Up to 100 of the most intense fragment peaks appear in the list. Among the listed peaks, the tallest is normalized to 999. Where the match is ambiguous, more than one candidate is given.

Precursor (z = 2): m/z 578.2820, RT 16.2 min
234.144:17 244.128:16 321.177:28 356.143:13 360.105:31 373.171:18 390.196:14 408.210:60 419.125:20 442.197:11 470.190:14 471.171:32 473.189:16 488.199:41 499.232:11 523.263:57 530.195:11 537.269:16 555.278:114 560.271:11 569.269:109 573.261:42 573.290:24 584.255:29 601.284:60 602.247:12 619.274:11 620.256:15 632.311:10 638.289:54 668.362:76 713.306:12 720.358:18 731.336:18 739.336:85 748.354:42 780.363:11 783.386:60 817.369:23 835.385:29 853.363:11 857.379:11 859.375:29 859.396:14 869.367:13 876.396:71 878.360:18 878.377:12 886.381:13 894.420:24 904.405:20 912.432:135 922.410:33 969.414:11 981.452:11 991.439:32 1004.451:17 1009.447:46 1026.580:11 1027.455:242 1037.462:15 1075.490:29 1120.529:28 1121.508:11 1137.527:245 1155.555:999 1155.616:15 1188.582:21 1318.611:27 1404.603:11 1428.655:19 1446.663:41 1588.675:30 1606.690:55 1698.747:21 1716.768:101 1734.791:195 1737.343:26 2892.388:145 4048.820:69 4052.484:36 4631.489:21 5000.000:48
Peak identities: 234.14 -> y2; 244.13 -> b2; 321.18 -> y3; 356.14 -> b3-NH3; 360.11 -> internal DED; 373.17 -> b3; 390.20 -> y4-H2O; 408.21 -> y4; 470.19 -> b4-H2O; 471.17 -> b4-NH3; 473.19 -> internal DEDI; 488.20 -> b4; 537.27 -> y5-H2O; 555.28 -> y5; 569.27 -> precursor-H2O 2+; 573.29 -> a5; 584.26 -> b5-NH3; 601.28 -> b5; 668.36 -> y6; 720.36 -> a6; 748.35 -> b6; 783.39 -> y7; 817.37 -> b7-H2O; 835.39 -> b7; 894.42 -> y8-H2O; 904.41 -> b8-H2O; 912.43 -> y8; 922.41 -> b8; 981.45 -> a9; 991.44 -> b9-H2O; 1009.45 -> b9; 1027.46 -> y9; 1155.56 -> precursor
Possible sequences: {"KDEDIFSSSK": "99%"}
PTMs: none
Chemical formula: C49H78N12O20
Calculated monoisotopic mass: 1154.5455 Da
Precursor mass error: +3.4 ppm
Matched intensity: 57%
Backbone bonds with an ion: 9 of 9
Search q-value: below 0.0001
Residues whose order the peaks leave open: none

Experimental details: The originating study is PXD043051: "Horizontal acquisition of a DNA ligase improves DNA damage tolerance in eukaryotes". Taxonomy: Adineta vaga. Experimental condition: material: whole animal soluble protein extract. Digestion of the proteins employed trypsin. MS used: timsTOF Pro.